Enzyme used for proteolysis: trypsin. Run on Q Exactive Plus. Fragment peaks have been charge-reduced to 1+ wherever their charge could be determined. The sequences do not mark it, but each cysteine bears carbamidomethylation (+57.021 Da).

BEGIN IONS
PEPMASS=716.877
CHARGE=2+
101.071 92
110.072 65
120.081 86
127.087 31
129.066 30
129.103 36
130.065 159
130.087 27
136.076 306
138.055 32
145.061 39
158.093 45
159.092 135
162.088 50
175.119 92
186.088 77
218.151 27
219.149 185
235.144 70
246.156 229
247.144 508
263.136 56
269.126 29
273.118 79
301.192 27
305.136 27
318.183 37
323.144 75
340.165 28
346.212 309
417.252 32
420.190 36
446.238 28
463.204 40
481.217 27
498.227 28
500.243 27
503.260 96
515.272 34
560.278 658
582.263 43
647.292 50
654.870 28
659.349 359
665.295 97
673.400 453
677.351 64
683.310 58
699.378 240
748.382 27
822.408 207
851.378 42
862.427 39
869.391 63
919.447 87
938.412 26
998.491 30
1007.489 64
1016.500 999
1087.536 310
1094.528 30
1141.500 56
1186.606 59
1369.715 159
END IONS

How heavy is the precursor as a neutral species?
Neutral mass = 2 × (m/z − 1.00728) = 1431.739 Da.

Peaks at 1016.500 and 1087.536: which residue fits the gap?
Peak-to-peak difference 71.036; matches alanine (A), residue mass 71.037.

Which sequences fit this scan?
VFVAPGNAGTATEAK
Probability: 0.99
Also possible: n/a

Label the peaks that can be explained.
101.071 (internal AG-CO), 120.081 (imm(F)), 129.066 (internal AG), 129.103 (y1-H2O), 130.087 (y1-NH3), 158.093 (internal NA-CO), 186.088 (internal NA), 218.151 (y2), 219.149 (a2), 247.144 (b2), 269.126 (internal PGN), 318.183 (internal FVA), 346.212 (b3), 417.252 (b4), 498.227 (internal PGNAGT), 500.243 (y11-NH3^2), 677.351 (y7), 748.382 (y8), 862.427 (y9), 919.447 (y10), 998.491 (y11-H2O), 1016.500 (y11), 1087.536 (y12), 1186.606 (y13)